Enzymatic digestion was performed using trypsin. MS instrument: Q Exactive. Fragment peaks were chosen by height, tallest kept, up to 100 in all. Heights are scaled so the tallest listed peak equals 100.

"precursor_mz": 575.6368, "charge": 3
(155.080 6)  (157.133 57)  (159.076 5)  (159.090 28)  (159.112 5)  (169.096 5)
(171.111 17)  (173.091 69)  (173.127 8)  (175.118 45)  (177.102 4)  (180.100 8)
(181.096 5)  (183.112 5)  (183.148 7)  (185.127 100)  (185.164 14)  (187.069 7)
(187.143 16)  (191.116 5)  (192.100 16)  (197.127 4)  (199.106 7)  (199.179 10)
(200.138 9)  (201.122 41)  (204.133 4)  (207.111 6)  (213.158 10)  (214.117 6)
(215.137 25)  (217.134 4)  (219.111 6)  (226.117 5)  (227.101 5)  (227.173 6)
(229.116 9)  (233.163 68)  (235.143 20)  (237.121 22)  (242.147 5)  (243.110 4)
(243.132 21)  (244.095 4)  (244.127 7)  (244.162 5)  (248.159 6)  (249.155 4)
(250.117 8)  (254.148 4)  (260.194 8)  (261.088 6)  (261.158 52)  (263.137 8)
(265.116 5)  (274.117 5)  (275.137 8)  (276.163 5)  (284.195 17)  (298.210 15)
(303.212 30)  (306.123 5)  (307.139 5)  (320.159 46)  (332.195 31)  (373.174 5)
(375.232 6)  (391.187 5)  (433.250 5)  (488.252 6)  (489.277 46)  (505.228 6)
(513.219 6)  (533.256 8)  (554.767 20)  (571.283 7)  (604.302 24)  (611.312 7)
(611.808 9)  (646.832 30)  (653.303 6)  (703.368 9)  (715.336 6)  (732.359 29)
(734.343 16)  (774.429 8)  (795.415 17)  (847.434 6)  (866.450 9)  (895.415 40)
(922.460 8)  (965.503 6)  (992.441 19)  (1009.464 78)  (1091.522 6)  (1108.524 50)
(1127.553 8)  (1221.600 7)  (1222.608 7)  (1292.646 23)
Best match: TAFIALVNYQDGEKR, 99%
Molecular formula: C77H121N21O24
Mass error: -0.4 ppm
Matched intensity: 43%
Bonds covered: 12 of 14
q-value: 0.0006
Observed mass: 1723.889 Da
Order taken from the database: T1-A2, G12-E13
Peak labels:
155.080  b2-H2O
173.091  b2
175.118  y1
284.195  internal ALV
298.210  internal IAL
303.212  y2
320.159  b3
332.195  internal AFI
433.250  b4
489.277  y4
505.228  y8 2+
554.767  y9 2+
604.302  y5
611.312  y10 2+
646.832  y11 2+
703.368  y12 2+
715.336  y6-NH3
732.359  y6
895.415  y7
992.441  y8-NH3
1009.464  y8
1091.522  y9-NH3
1108.524  y9
1221.600  y10
1222.608  y10 isotope
1292.646  y11